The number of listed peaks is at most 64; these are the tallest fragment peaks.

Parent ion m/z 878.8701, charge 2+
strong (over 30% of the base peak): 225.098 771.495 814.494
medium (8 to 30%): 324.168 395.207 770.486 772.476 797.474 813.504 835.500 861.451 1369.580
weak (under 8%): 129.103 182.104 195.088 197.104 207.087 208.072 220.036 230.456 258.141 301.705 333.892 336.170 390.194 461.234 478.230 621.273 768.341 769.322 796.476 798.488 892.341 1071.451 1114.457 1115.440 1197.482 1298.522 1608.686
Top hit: SHVATM(+15.99)SSGDFC(+57.02)ANEK
Assignment confidence: 0.99
PTMs: oxidation on M6 and carbamidomethylation on C12 | Elemental formula: C70H109N21O28S2 | Theoretical neutral mass: 1755.7192 Da | Precursor error: +3.6 ppm | Explained intensity: 30% | Bonds covered: 8 of 15 | Measured neutral mass: 1755.726 Da | Residues whose order the peaks leave open: S1-H2, T5-M6, S7-D10, N14-K16
Marked peaks:
y1-H2O+: 129.103
a2+: 197.104
b2-H2O+: 207.087
b2+: 225.098
y2-H2O+: 258.141
b3+: 324.168
y3+: 390.194
b4+: 395.207
y4+: 461.234
y5+: 621.273
y6+: 768.341
y10+: 1114.457
y13-CH4SO+: 1369.580

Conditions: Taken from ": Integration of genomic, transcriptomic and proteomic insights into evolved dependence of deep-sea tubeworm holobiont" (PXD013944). The sample: organism: Paraescarpia echinospica with endosymbiont; material: trophosome; setting: deep-sea cold seep. For digestion, trypsin was used. The data come from LTQ Orbitrap.